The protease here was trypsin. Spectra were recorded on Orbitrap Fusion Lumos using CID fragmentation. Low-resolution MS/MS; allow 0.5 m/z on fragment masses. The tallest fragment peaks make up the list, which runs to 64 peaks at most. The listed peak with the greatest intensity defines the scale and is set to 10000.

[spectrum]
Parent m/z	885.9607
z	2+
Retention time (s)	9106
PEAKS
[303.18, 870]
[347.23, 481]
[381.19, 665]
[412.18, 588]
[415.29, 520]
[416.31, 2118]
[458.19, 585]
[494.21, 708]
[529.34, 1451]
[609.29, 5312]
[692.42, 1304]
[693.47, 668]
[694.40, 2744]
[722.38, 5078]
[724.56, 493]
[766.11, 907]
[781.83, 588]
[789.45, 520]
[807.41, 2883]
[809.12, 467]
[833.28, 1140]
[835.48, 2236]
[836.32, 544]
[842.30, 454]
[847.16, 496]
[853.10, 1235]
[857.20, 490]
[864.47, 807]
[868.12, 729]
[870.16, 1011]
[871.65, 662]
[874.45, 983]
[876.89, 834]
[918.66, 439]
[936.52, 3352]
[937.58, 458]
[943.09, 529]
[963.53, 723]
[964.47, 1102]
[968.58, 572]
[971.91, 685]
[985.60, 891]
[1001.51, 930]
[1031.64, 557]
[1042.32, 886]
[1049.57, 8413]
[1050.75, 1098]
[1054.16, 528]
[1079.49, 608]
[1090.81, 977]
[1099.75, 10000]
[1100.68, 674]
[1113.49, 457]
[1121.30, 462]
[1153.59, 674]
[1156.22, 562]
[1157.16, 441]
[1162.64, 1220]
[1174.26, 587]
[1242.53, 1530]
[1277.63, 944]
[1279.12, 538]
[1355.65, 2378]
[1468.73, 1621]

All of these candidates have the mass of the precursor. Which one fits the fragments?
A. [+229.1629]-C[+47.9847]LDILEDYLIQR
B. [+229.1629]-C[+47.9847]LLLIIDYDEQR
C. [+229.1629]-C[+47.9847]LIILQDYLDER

Option A.

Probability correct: 90%
Identified fragments:
303.18,y2
416.31,y3
529.34,y4
692.42,y5
807.41,y6
936.52,y7
1049.57,y8
1162.64,y9
1277.63,y10
381.19,b1
494.21,b2
609.29,b3
722.38,b4
835.48,b5
964.47,b6
1079.49,b7
1242.53,b8
1355.65,b9
1468.73,b10
789.45,y6-H2O
1031.64,y8-H2O
694.40,a4
876.89,p-H2O++
693.47,y5 M+1
836.32,b5 M+1
937.58,y7 M+1
1050.75,y8 M+1